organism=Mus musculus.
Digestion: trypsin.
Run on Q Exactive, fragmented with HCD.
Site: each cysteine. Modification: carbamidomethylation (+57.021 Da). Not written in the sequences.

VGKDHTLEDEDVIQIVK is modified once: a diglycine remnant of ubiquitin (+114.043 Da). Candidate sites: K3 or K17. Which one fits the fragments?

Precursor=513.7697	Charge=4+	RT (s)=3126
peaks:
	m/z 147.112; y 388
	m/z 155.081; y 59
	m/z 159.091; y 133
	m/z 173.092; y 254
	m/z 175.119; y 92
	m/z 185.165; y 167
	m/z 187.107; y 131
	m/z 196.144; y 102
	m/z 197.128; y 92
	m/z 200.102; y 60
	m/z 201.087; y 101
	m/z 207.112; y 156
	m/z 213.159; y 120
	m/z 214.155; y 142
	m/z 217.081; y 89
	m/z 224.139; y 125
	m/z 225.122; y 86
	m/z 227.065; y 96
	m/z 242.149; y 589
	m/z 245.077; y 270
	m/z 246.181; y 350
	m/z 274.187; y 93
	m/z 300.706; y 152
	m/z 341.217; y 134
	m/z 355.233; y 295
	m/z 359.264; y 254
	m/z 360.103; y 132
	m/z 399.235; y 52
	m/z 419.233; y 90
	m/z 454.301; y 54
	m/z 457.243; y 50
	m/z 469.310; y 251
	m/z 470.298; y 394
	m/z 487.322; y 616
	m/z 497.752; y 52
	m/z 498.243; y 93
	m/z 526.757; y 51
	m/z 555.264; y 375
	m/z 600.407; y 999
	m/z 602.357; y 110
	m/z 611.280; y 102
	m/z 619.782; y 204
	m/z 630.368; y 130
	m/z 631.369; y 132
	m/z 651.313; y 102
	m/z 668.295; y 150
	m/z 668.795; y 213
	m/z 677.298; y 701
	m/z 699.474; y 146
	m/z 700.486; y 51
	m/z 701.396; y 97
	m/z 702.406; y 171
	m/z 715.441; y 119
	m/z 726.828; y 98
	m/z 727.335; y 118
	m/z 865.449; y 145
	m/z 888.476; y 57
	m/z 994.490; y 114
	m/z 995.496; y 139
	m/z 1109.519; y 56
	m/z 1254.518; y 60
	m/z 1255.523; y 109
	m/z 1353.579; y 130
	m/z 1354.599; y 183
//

With the modification at K3, the peptide reads VGK[+114.0429]DHTLEDEDVIQIVK. The signal assigned to y4 at 487.322, y5 at 600.407 and b11 2+ at 677.298 is compatible with K3 and not with K17.

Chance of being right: 99%
Assignments:
- y1, 147.112
- int(VI-CO), 185.165
- int(VI), 213.159
- int(IQ-CO), 214.155
- int(ED-CO), 217.081
- int(ED-H2O), 227.065
- int(IQ), 242.149
- int(ED), 245.077
- y2, 246.181
- y5 2+, 300.706
- int(VIQ), 341.217
- int(IQI), 355.233
- y3, 359.264
- int(DED), 360.103
- b3, 399.235
- int(VIQI), 454.301
- y4-H2O, 469.310
- y4-NH3, 470.298
- y4, 487.322
- b8 2+, 497.752
- b9 2+, 555.264
- y5, 600.407
- b10 2+, 619.782
- b5, 651.313
- b11-H2O 2+, 668.295
- b11-H2O 2+ M+1, 668.795
- b11 2+, 677.298
- y6, 699.474
- b12 2+, 726.828
- b12 2+ M+1, 727.335
- b7, 865.449
- b8, 994.490
- b8 M+1, 995.496
- b9, 1109.519
- b11, 1353.579